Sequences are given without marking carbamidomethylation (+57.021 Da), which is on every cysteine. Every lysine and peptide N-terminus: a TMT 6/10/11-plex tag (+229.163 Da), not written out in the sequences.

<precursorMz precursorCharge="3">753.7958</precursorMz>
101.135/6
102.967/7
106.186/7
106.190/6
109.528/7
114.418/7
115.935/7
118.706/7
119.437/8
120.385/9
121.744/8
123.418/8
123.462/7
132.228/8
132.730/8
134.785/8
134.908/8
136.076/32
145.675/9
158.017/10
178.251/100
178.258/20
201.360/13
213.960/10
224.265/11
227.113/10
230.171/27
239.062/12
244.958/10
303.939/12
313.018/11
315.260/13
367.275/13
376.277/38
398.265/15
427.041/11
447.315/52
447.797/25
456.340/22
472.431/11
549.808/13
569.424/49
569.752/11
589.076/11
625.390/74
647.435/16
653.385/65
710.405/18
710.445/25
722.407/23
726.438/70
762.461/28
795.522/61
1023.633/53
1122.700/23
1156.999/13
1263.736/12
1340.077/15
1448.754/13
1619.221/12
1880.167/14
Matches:
1. ILLPEVEVYLVDSLAK | 0.99
Theoretical neutral mass: 2258.3543 Da
Taxon: Desulfitobacterium hafniense
Observed mass: 2258.366 Da
Peaks accounted for:
| m/z | ion |
|---|---|
| 136.076 | Imm-Y |
| 230.171 | cleaved tag |
| 315.260 | a1 |
| 376.277 | y1 |
| 447.315 | y2 |
| 456.340 | b2 |
| 569.424 | b3 |
| 647.435 | y4 |
| 762.461 | y5 |
| 795.522 | b5 |
| 1023.633 | b7 |
| 1122.700 | b8 |

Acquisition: Sampled organism(s): Desulfitobacterium hafniense DCB-2. The sample: strain: DCB-2; material: cells; extract: OFF-Gel peptide fraction; fraction: 01. Peptides were produced with trypsin as the protease. Instrument = Orbitrap Fusion Lumos; fragmentation = HCD.